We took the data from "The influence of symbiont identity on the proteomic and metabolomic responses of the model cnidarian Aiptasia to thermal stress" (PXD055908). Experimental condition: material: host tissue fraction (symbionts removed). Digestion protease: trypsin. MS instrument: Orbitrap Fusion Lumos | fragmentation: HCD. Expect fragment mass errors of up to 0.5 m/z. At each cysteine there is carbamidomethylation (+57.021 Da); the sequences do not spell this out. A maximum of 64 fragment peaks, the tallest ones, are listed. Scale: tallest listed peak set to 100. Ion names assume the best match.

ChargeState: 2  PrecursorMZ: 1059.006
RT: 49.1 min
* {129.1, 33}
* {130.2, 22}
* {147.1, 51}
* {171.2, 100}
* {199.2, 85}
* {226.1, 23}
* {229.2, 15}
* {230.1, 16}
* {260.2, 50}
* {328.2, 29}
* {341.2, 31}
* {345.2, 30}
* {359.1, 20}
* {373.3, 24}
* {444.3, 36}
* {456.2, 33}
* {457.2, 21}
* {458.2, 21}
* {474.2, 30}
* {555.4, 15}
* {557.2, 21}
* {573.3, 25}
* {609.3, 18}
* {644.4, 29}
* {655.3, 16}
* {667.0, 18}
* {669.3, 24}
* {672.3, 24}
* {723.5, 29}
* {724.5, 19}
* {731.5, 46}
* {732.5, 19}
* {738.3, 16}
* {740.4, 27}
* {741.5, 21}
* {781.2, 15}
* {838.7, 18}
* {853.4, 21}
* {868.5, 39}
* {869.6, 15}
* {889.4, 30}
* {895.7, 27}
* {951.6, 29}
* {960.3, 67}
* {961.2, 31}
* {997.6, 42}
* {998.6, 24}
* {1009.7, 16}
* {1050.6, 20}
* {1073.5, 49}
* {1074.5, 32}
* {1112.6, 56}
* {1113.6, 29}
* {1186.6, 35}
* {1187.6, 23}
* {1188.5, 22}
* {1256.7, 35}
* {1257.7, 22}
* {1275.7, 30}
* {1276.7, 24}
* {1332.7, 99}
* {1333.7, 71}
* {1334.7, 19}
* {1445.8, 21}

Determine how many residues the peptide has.
Residues: 19.

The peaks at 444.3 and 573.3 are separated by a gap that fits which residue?
Spacing 129.0 -> glutamate (E), residue mass 129.0.

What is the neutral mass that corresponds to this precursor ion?
M = (m/z − 1.00728) × 2 = 2115.997 Da.

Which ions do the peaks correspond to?
y1 (147.1), y2 (260.2), y3 (373.3), y4 (444.3), y5 (573.3), y6 (644.4), y7 (731.5), y8 (868.5), y9 (997.6), y10 (1112.6), y11 (1275.7), y12 (1332.7), y12^2 (667.0), y13 (1445.8), y13^2 (723.5), y14^2 (781.2), y15^2 (838.7), y16^2 (895.7), y17^2 (960.3), y18^2 (1009.7), b2 (199.2), b3 (328.2), b5 (557.2), b6 (672.3), y1-18 (129.1), y5-18 (555.4), b6-17 (655.3), a2 (171.2), y7+i (732.5), y8+i (869.6), y9+i (998.6), y10+i (1113.6), y11+i (1276.7), y12+i (1333.7)

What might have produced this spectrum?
{"VVENDDLGYDEHSAEALIK": "99%"}

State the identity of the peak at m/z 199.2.
What appears at m/z 199.2 is b2, namely the first 2 residues (VV), charge 1+.